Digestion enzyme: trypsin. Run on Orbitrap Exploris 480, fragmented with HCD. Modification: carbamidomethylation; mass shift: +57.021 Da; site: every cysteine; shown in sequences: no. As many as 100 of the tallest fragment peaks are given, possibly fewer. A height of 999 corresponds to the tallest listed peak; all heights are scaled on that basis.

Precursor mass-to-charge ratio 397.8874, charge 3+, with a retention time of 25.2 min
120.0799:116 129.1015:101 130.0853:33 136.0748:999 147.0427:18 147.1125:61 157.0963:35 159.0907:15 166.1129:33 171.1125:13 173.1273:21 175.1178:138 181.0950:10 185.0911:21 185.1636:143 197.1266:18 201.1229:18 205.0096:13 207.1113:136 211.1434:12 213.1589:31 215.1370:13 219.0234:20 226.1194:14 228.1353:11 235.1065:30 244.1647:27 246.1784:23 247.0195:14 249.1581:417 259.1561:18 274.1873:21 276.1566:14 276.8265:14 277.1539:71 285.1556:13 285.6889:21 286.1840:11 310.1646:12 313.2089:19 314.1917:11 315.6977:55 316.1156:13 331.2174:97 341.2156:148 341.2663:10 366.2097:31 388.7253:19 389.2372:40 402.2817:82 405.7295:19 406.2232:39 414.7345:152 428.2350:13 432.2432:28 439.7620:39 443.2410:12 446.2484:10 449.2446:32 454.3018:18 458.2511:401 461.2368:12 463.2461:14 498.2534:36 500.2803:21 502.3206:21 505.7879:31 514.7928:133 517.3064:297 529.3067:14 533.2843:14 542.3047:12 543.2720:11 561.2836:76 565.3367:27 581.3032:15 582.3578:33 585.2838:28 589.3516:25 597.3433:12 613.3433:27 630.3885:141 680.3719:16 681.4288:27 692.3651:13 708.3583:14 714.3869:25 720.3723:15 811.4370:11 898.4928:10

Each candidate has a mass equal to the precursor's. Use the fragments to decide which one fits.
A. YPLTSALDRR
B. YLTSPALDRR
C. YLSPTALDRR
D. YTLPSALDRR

(C)
Counting the matched b and y ions gives 5 for A, 7 for B, 10 for C and 5 for D.

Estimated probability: 0.99
Peaks accounted for: {"Imm-Y": 136.0748, "int SP-CO": 157.0963, "y2++": 166.1129, "int LS-CO": 173.1273, "y1": 175.1178, "int SP": 185.0911, "int LS": 201.1229, "a2": 249.1581, "y7+++": 276.8265, "b2": 277.1539, "y2-H2O": 313.2089, "y2-NH3": 314.1917, "y2": 331.2174, "y6++": 366.2097, "y7-H2O++": 405.7295, "y7-NH3++": 406.2232, "y7++": 414.7345, "y3-H2O": 428.2350, "y3": 446.2484, "y8-H2O++": 449.2446, "y8++": 458.2511, "b4": 461.2368, "int PTALD": 498.2534, "y9-H2O++": 505.7879, "y9++": 514.7928, "y4-NH3": 542.3047, "y5-NH3": 613.3433, "y6-NH3": 714.3869, "y7-NH3": 811.4370}